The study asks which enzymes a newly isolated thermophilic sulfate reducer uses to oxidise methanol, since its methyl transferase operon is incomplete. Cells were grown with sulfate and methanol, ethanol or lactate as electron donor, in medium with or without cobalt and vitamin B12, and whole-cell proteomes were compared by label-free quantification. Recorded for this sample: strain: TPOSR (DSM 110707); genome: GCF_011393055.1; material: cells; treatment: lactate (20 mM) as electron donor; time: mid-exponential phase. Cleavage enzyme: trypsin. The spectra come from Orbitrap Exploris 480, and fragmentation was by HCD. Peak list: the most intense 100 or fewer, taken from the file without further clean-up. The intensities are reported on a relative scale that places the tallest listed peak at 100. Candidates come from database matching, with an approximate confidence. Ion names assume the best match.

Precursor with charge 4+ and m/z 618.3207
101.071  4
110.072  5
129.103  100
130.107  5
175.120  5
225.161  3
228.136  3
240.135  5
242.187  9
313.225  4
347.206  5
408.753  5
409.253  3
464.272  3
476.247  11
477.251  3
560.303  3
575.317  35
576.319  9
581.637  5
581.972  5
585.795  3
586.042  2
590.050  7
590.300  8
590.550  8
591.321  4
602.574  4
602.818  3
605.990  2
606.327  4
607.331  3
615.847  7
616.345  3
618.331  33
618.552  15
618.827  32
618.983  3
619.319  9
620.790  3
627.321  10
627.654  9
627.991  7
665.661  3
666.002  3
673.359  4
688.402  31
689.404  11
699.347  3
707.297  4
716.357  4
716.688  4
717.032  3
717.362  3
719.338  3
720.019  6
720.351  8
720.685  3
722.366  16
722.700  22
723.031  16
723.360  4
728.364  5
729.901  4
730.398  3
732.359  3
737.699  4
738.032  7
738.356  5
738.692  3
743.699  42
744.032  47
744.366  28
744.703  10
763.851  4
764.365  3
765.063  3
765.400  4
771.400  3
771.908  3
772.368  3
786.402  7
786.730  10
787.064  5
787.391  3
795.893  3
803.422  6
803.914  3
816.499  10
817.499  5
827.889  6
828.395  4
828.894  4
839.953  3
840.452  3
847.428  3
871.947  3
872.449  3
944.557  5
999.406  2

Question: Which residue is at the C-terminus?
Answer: R, arginine.

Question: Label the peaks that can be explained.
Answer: y1+ +R (175.12), y3+ +TA (347.21), y4+ +E (476.25), y5+ +V (575.32), y6+ +I (688.40), y7+ +K (816.50), y7++ (408.75), y8+ +Q (944.56), y11++ +QSA (615.85), y12++ +D (673.36), y13++ +L (729.90), y14++ +M(ox) (803.42), y15++ +H (871.95), y15+++ (581.64), y16+++ +H (627.32), y17+++ +D (665.66), y18+++ +Y (720.02), y19+++ +A (743.70), y20+++ +K (786.40), y20++++ (590.05), b2+ +LK (242.19), b3+ +A (313.23), b5+ +YD (591.32), b10++ (620.79), b13++ +QSA (763.85), b14++ +Q (827.89), y8-NH3++ (464.27), y15-CH4SO++ (839.95), b2-NH3+ (225.16), b7-H2O+ (847.43), b12-H2O++ (719.34), Q immonium (101.07), H immonium (110.07), y7++ isotope (409.25), y4+ isotope (477.25), y5+ isotope (576.32), y15+++ isotope (581.97), y20++++ isotope (590.30), y20++++ 2nd isotope (590.55), y11++ isotope (616.35), y16+++ isotope (627.65), y16+++ 2nd isotope (627.99), y17+++ isotope (666.00), y6+ isotope (689.40), y18+++ isotope (720.35), y18+++ 2nd isotope (720.69), y13++ isotope (730.40), y19+++ isotope (744.03), y19+++ 2nd isotope (744.37), y19+++ 3rd isotope (744.70), y20+++ isotope (786.73), y20+++ 2nd isotope (787.06), y7+ isotope (817.50), b14++ isotope (828.40), b14++ 2nd isotope (828.89), y15-CH4SO++ isotope (840.45), y15++ isotope (872.45)

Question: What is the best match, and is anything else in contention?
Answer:
1. LKAYDHHM(ox)LDQSAQKIVETAR (0.99)